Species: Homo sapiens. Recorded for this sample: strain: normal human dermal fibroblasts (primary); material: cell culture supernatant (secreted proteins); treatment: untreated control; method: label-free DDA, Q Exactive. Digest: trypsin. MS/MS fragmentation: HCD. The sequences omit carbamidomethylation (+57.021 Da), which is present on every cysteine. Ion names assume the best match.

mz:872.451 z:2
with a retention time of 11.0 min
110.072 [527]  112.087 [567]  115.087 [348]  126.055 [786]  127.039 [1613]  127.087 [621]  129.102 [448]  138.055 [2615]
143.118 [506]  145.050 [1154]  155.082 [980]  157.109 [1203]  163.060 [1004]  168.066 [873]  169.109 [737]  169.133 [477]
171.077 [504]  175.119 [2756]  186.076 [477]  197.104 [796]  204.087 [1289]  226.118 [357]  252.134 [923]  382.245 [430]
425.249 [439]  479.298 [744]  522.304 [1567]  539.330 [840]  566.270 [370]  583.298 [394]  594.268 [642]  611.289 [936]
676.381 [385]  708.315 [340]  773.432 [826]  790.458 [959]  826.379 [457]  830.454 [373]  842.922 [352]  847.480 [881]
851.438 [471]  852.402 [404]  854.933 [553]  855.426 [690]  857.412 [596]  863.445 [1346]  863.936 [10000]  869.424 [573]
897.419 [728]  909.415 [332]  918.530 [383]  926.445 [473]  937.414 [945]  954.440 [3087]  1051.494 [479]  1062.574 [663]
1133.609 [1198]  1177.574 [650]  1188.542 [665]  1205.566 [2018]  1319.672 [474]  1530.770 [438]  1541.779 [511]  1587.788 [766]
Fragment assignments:
- 175.12: y1 +R
- 539.33: y5
- 790.46: y8 +PPG
- 847.48: y9 +G
- 1062.57: y12 +GSA
- 1133.61: y13 +A
- 1319.67: y15 +GE
- 1530.77: y17 +PN
- 1587.79: y18 +G
- 611.29: b6
- 826.38: b9 +AGS
- 897.42: b10 +A
- 954.44: b11 +G
- 1051.49: b12 +P
- 1205.57: b14 +PG
- 157.11: y1-18
- 425.25: y4-17
- 522.30: y5-17
- 676.38: y7-17
- 773.43: y8-17
- 830.45: y9-17
- 197.10: b2-17
- 594.27: b6-17
- 937.41: b11-17
- 1188.54: b14-17
- 583.30: a6
- 869.42: a10
- 926.45: a11
- 1177.57: a14
- 863.45: p-18^2+
- 863.94: p-17^2+
- 127.09: int(GP-28)
- 155.08: int(GP)
- 226.12: int(AGP)
- 252.13: int(GPP)
- 112.09: immonium R-17
Peptide: RGPNGEAGSAGPPGPPGLR (confidence 99%)
Mods: none
Chemical formula: C73H118N26O24
Share of listed intensity explained: 68%
Bond coverage: 11 of 18
Taxon: Homo sapiens
Observed mass: 1742.887 Da
Residues whose order the peaks leave open: P3-N4, G5-E6, G8-S9, P13-G14, P15-L18